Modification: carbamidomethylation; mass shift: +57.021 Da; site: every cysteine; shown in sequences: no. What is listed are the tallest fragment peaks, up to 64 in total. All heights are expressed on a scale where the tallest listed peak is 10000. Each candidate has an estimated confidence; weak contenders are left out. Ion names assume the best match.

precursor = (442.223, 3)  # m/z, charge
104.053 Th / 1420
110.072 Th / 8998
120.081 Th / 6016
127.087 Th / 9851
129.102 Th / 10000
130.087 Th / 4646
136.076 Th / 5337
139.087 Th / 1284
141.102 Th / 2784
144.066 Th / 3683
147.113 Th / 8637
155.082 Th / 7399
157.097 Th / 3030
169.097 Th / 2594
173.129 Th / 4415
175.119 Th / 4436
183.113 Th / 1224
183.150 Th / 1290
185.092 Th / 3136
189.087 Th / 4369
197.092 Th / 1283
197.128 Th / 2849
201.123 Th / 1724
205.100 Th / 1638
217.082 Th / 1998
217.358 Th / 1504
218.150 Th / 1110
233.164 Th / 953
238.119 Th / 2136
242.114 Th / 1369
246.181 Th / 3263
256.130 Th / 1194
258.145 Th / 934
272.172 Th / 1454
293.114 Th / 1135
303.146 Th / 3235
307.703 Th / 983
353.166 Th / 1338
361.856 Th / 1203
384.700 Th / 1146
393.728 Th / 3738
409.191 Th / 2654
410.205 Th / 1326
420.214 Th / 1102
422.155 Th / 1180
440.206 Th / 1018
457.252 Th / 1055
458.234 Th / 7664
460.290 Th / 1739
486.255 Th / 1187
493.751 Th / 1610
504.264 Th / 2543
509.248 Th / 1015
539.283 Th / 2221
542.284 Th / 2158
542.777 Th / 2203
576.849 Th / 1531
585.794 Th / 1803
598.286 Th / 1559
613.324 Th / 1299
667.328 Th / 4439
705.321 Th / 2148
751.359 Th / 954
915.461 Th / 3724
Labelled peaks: 110.072 = H immonium, 120.081 = F immonium, 127.087 = a2, 155.082 = b2, 238.119 = SPA-H2O internal, 242.114 = b3, 256.130 = SPA internal, 303.146 = y2, 353.166 = y5++, 361.856 = y9+++, 410.205 = b5, 440.206 = y3, 458.234 = y7++, 493.751 = y8++, 542.284 = y9++, 585.794 = y10++, 613.324 = PLHQH internal, 705.321 = y5, 915.461 = y7
Peptide call: GPSPAPLHQHHF 99%
Modified residues: none
Elemental formula: C61H85N19O15
Monoisotopic mass: 1323.6473 Da
Share of listed intensity explained: 37%
Bond coverage: 7 of 11
Protein: LIM domain-containing protein 1 (Limd1, Q9QXD8)
Taxon: Mus musculus
Stretches of unproven order: G1-P2, P6-L7, H8-Q9, H11-F12

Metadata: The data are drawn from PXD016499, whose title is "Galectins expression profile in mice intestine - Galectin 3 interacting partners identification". The sample was prepared from Mus musculus. Conditions of this sample: strain: C57BL/6; material: jejunum enterocytes. The proteins had been digested by trypsin. These are HCD spectra.